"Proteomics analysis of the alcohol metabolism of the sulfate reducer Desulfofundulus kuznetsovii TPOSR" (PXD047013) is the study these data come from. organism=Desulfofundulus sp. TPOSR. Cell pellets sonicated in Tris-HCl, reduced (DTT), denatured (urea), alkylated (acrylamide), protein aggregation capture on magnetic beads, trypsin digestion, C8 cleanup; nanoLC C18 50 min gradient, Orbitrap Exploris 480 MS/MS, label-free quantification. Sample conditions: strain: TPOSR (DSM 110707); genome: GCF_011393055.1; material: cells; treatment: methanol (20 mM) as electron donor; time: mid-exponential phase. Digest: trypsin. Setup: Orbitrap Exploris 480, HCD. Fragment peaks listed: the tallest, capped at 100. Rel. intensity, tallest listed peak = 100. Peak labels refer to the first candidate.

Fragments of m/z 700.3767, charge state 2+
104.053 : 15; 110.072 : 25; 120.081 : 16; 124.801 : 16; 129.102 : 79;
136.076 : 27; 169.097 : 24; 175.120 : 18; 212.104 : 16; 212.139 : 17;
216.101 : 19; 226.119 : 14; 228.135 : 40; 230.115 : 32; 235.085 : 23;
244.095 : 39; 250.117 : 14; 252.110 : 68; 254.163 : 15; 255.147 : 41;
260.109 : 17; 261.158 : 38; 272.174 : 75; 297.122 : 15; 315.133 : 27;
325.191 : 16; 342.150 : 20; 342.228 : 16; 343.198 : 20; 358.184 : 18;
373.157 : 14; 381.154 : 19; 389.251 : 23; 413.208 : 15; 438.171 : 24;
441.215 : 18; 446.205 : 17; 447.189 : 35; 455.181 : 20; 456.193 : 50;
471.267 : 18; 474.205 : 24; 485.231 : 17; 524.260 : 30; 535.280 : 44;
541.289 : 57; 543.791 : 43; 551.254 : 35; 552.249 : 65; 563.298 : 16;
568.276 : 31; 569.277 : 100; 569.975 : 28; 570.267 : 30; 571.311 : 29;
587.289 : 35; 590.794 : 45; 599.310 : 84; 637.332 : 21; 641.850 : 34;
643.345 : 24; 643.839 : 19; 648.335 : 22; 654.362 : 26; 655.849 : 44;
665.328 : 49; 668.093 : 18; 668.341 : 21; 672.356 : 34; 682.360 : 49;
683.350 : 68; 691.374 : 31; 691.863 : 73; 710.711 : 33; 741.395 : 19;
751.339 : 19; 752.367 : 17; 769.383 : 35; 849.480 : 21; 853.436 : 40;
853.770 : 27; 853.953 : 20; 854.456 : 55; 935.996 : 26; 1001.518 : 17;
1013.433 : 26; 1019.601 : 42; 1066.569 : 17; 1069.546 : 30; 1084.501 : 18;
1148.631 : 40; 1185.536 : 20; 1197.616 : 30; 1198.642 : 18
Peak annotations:
m/z 110.072: imm(H)
m/z 120.081: imm(F)
m/z 129.102: y1-H2O
m/z 235.085: b2-NH3
m/z 252.110: b2
m/z 261.158: y2
m/z 381.154: b3
m/z 389.251: y3
m/z 438.171: b4
m/z 551.254: b5
m/z 643.345: y11++
m/z 691.374: p-H2O++
m/z 691.863: p-NH3++
m/z 751.339: b7
m/z 849.480: y7
m/z 1019.601: y9
m/z 1148.631: y10
Matches:
* NHEGLAELFKNK (confident, 99%)
Modified residues: none; Calculated mass: 1398.7256 Da; Precursor mass error: +9.5 ppm; Explained intensity: 21%; Termini: one end was not made by the enzyme